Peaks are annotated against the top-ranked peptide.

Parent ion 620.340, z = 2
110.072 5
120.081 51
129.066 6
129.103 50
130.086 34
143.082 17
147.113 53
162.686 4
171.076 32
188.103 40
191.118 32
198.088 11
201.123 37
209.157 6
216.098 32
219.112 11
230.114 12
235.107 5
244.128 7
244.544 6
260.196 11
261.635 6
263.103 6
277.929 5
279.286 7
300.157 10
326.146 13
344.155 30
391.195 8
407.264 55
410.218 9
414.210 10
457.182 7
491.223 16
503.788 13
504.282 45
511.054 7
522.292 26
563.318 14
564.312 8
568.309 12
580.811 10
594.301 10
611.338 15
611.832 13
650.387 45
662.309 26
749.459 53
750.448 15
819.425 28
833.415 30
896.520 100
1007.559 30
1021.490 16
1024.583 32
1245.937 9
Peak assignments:
ion	m/z
y1	147.113
y2	260.196
y3	407.264
y4	522.292
y5	650.387
y6	749.459
y7	896.520
y8	1024.583
y9(2+)	563.318
b2	216.098
b3	344.155
b4	491.223
b7	833.415
y1-H2O	129.103
y1-NH3	130.086
y4-H2O	504.282
y8-NH3	1007.559
y8-H2O(2+)	503.788
b2-H2O	198.088
b3-H2O	326.146
a2	188.103
precursor-H2O(2+)	611.338
precursor-NH3(2+)	611.832
internal TQ	230.114
internal DF-CO	235.107
internal KD	244.128
internal DF	263.103
internal KDF	391.195
immonium F	120.081
Proposed peptide: NTQFVKDFLK
Assignment confidence: 0.99
Modified residues: none
Calculated mass: 1238.6659 Da
Share of listed intensity explained: 71%
Backbone bonds with an ion: 9 of 9
From protein: Heme oxygenase 2 (HMOX2, P30519)
Order taken from the database: none

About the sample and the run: The sample derives from Homo sapiens. The technique used to fragment the peptides was HCD.